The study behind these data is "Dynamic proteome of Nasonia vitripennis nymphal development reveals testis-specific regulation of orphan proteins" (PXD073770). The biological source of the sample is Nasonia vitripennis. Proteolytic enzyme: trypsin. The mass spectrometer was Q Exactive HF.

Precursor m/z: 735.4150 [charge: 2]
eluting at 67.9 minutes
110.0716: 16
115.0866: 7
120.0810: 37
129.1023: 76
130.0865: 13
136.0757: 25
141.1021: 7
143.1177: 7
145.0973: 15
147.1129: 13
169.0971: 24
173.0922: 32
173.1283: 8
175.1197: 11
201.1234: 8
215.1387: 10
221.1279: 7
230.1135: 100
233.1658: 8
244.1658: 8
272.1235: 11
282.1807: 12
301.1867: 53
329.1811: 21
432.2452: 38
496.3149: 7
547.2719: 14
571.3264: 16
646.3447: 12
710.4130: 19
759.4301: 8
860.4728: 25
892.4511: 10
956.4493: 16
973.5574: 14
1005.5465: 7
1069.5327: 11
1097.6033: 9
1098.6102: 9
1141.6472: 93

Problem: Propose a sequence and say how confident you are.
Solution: TAGVPAITLVDPTSK
Chance of being right: 0.99

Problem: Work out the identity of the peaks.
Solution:
- 147.11: y1 +K
- 432.25: y4 +PTS
- 547.27: y5 +D
- 646.34: y6 +V
- 759.43: y7 +L
- 860.47: y8 +T
- 973.56: y9 +I
- 1141.65: y11 +PA
- 571.33: y11 2+
- 173.09: b2 +TA
- 230.11: b3 +G
- 329.18: b4 +V
- 129.10: y1-H2O
- 130.09: y1-NH3
- 145.10: a2
- 301.19: a4
- 141.10: internal-PA-CO
- 169.10: internal-PA
- 215.14: internal-IT
- 282.18: internal-PAI
- 496.31: internal-PAITL

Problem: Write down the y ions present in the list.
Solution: y1, y4, y5, y6, y7, y8, y9 and y11.